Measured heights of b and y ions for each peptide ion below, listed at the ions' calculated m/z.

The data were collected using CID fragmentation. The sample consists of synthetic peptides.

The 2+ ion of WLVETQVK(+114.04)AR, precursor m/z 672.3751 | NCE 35
246.156 14 (y2) | 300.171 54 (b2) | 358.214 2 (y5 2+) |
399.239 28 (b3) | 408.738 7 (y6 2+) | 473.259 2 (y7 2+) |
488.294 62 (y3) | 522.793 53 (y8 2+) | 528.282 19 (b4) |
549.801 2 (b8 2+) | 579.336 12 (y9 2+) | 585.319 2 (b9 2+) |
587.362 46 (y4) | 629.329 12 (b5) | 715.421 35 (y5) |
757.388 14 (b6) | 816.469 72 (y6) | 856.456 20 (b7) |
945.511 88 (y7) | 1044.580 100 (y8) | 1098.594 14 (b8) |
1157.664 3 (y9) | 1169.631 12 (b9)

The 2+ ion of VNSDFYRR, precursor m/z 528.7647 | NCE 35
175.119 15 (y1) | 214.119 8 (b2) | 301.151 3 (b3) |
321.180 100 (y4 2+) | 331.220 2 (y2) | 378.693 6 (y5 2+) |
416.178 7 (b4) | 422.209 15 (y6 2+) | 441.709 3 (b7 2+) |
479.230 19 (y7 2+) | 494.283 7 (y3) | 563.246 2 (b5) |
641.352 17 (y4) | 756.379 1 (y5) | 843.411 3 (y6) |
882.410 17 (b7)

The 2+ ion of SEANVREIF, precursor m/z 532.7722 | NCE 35
166.086 21 (y1) | 217.082 24 (b2) | 279.170 6 (y2) |
288.119 9 (b3) | 329.169 3 (b6 2+) | 393.691 7 (b7 2+) |
402.162 5 (b4) | 408.213 2 (y3) | 424.735 7 (y7 2+) |
450.233 100 (b8 2+) | 501.230 15 (b5) | 564.314 29 (y4) |
657.331 9 (b6) | 663.382 11 (y5) | 777.425 17 (y6) |
786.374 23 (b7) | 848.462 43 (y7) | 899.458 82 (b8)

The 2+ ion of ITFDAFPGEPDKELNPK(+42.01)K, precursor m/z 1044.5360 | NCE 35
317.218 2 (y2) | 414.271 19 (y3) | 477.234 2 (b4) |
528.314 5 (y4) | 548.271 3 (b5) | 555.811 2 (y9 2+) |
641.398 4 (y5) | 695.340 5 (b6) | 697.370 31 (y12 2+) |
770.441 10 (y6) | 792.393 1 (b7) | 806.422 23 (y14 2+) |
849.414 1 (b8) | 863.936 6 (y15 2+) | 898.536 13 (y7) |
937.470 6 (y16 2+) | 971.483 6 (b17 2+) | 978.457 9 (b9) |
987.994 2 (y17 2+) | 1013.563 4 (y8) | 1110.615 41 (y9) |
1190.536 1 (b11) | 1239.658 3 (y10) | 1296.679 9 (y11) |
1393.732 100 (y12) | 1447.674 4 (b13) | 1540.801 8 (y13) |
1560.758 6 (b14) | 1611.838 2 (y14) | 1674.801 22 (b15)

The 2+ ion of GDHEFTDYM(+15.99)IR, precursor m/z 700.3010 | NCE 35
288.203 5 (y2) | 293.616 2 (b5 2+) | 310.115 19 (b3) |
435.238 6 (y3) | 439.157 42 (b4) | 586.226 36 (b5) |
598.302 51 (y4) | 614.277 100 (y9 2+) | 671.790 7 (y10 2+) |
687.273 12 (b6) | 713.329 20 (y5) | 802.300 33 (b7) |
814.376 60 (y6) | 961.445 97 (y7) | 965.364 6 (b8) |
1090.487 38 (y8) | 1112.399 3 (b9) | 1225.483 6 (b10)

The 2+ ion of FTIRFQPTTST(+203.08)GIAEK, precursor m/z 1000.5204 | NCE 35
347.193 16 (y3) | 460.277 1 (y4) | 517.298 12 (y5) |
518.309 8 (b4) | 590.311 1 (b10 2+) | 604.306 2 (y10 2+) |
665.377 5 (b5) | 741.870 2 (y12 2+) | 770.886 1 (b12 2+) |
793.436 74 (b6) | 819.920 3 (y13 2+) | 862.946 4 (b14 2+) |
890.488 100 (b7) | 908.457 5 (y7) | 926.986 1 (y15 2+) |
927.468 4 (b15 2+) | 991.536 40 (b8) | 1092.584 19 (b9) |
1110.552 3 (y9) | 1179.616 11 (b10) | 1207.605 20 (y10) |
1335.664 1 (y11) | 1482.732 2 (y12) | 1483.743 5 (b11) |
1540.764 4 (b12) | 1653.848 20 (b13) | 1724.885 16 (b14) |
1853.928 10 (b15)

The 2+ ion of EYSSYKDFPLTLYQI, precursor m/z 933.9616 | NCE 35
423.224 24 (y3) | 467.177 1 (b4) | 536.308 12 (y4) |
559.245 1 (b9 2+) | 615.787 1 (b10 2+) | 619.345 3 (y10 2+) |
630.241 5 (b5) | 637.356 22 (y5) | 666.311 10 (b11 2+) |
700.877 3 (y11 2+) | 722.853 19 (b12 2+) | 744.393 2 (y12 2+) |
750.440 4 (y6) | 758.336 6 (b6) | 787.909 7 (y13 2+) |
804.385 34 (b13 2+) | 847.492 100 (y7) | 868.414 73 (b14 2+) |
869.440 22 (y14 2+) | 873.362 9 (b7) | 994.561 9 (y8) |
1020.431 93 (b8) | 1109.588 4 (y9) | 1117.484 6 (b9) |
1230.568 45 (b10) | 1237.683 14 (y10) | 1331.615 40 (b11) |
1400.746 4 (y11) | 1444.699 72 (b12) | 1487.778 4 (y12) |
1574.810 2 (y13) | 1607.763 55 (b13)

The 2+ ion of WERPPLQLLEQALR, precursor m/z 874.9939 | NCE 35
288.203 2 (y2) | 316.129 3 (b2) | 359.240 3 (y3) |
454.243 5 (b7 2+) | 472.230 31 (b3) | 485.788 8 (y8 2+) |
487.299 16 (y4) | 510.785 4 (b8 2+) | 542.330 2 (y9 2+) |
567.327 3 (b9 2+) | 590.856 1 (y10 2+) | 616.341 11 (y5) |
631.848 6 (b10 2+) | 639.382 31 (y11 2+) | 666.336 4 (b5) |
695.878 4 (b11 2+) | 717.433 38 (y12 2+) | 729.425 13 (y6) |
731.396 15 (b12 2+) | 779.420 6 (b6) | 781.954 4 (y13 2+) |
787.938 6 (b13 2+) | 842.509 10 (y7) | 907.478 6 (b7) |
970.568 4 (y8) | 1020.562 8 (b8) | 1083.652 4 (y9) |
1133.647 11 (b9) | 1180.705 8 (y10) | 1262.689 23 (b10) |
1277.758 100 (y11) | 1390.748 3 (b11) | 1433.859 2 (y12) |
1461.785 4 (b12) | 1574.869 19 (b13)

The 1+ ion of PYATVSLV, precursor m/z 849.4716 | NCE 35
261.123 11 (b2) | 318.202 5 (y3) | 332.160 32 (b3) |
417.271 3 (y4) | 433.208 21 (b4) | 518.318 8 (y5) |
532.277 58 (b5) | 589.356 3 (y6) | 619.309 64 (b6) |
732.393 100 (b7)

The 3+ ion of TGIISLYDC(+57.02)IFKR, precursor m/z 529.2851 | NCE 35
159.076 2 (b2) | 272.160 21 (b3) | 362.202 3 (y5 2+) |
385.245 8 (b4) | 419.716 2 (y6 2+) | 472.277 2 (b5) |
501.247 16 (y7 2+) | 557.789 8 (y8 2+) | 585.361 1 (b6) |
601.305 57 (y9 2+) | 657.847 100 (y10 2+) | 714.389 52 (y11 2+) |
723.397 1 (y5) | 742.900 20 (y12 2+)

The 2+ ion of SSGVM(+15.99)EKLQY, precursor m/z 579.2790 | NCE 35
182.081 9 (y1) | 232.093 1 (b3) | 310.140 6 (y2) |
331.161 6 (b4) | 340.684 1 (y5 2+) | 414.202 4 (y6 2+) |
423.224 3 (y3) | 424.713 4 (b8 2+) | 463.736 4 (y7 2+) |
478.197 3 (b5) | 488.742 100 (b9 2+) | 492.247 20 (y8 2+) |
535.763 3 (y9 2+) | 551.319 10 (y4) | 607.239 4 (b6) |
680.361 4 (y5) | 735.334 4 (b7) | 827.397 15 (y6) |
848.418 20 (b8) | 976.477 22 (b9) | 983.487 4 (y8)

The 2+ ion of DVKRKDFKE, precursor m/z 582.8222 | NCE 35
276.155 8 (y2) | 423.224 16 (y3) | 445.248 2 (b7 2+) |
475.775 6 (y7 2+) | 499.299 2 (b4) | 509.296 100 (b8 2+) |
525.309 34 (y8 2+) | 538.251 4 (y4) | 627.394 7 (b5) |
666.346 2 (y5) | 742.421 32 (b6) | 822.447 2 (y6) |
889.489 5 (b7) | 950.542 2 (y7)